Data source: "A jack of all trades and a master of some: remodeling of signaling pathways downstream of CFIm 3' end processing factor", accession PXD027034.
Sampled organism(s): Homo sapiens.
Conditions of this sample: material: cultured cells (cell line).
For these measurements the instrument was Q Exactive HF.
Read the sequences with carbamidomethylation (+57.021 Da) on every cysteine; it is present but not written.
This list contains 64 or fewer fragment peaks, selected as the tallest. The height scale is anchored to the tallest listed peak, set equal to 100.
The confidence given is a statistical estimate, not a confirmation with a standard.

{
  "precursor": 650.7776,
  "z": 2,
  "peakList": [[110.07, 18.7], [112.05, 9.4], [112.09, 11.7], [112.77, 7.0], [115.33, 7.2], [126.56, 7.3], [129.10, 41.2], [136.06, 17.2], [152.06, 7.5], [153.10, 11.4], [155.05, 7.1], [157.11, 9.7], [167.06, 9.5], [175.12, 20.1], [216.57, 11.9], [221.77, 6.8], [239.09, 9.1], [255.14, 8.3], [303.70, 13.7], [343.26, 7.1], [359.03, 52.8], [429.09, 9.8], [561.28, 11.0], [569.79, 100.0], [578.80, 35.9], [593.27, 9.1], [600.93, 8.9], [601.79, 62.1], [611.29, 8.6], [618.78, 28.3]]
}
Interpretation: no reliable match
Measured neutral mass: 1299.541 Da